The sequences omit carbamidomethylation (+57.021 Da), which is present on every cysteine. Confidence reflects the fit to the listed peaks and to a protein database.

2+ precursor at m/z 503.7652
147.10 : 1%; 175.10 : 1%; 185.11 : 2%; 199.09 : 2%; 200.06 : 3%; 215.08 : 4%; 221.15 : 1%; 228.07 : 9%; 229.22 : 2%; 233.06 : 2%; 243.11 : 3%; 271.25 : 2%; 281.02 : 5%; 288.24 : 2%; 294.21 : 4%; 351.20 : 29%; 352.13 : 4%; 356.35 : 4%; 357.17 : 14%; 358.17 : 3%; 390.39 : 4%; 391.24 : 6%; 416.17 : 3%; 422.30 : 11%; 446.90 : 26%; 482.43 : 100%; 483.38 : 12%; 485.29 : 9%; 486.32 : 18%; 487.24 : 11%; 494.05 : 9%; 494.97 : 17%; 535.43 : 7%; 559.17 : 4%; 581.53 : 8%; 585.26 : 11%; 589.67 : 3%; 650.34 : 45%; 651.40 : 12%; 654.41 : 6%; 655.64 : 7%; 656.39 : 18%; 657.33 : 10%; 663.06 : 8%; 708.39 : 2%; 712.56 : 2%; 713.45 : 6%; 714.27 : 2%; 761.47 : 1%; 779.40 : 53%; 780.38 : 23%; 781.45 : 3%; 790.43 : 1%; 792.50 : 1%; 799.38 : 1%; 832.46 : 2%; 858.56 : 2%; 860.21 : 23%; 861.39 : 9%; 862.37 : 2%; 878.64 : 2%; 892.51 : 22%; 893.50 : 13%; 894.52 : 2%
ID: (carb)-ALEDLAGFK, 45%; or (carb)-AIEDLAGFK, 45%
Mass alone cannot separate the I and L versions.
Observed mass: 1005.516 Da
Explained peaks for the first candidate: 147.10 [y1] | 294.21 [y2] | 351.20 [y3] | 422.30 [y4] | 535.43 [y5] | 650.34 [y6] | 779.40 [y7] | 390.39 [y7++] | 892.51 [y8] | 446.90 [y8++] | 228.07 [b2] | 357.17 [b3] | 585.26 [b5] | 656.39 [b6] | 713.45 [b7] | 200.06 [a2] | 832.46 [a8] | 494.97 [p-H2O++] | 352.13 [y3 13C] | 358.17 [b3 13C] | 651.40 [y6 13C] | 657.33 [b6 13C] | 714.27 [b7 13C] | 780.38 [y7 13C] | 893.50 [y8 13C]

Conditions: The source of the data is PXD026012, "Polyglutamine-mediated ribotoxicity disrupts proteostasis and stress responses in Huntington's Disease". Organisms in this study: Homo sapiens and Mus musculus. Recorded for this sample: method: CID, ion trap MS/MS peak list (MaxQuant). The enzyme used for digestion was trypsin. Fragment m/z values are accurate only to about 0.5.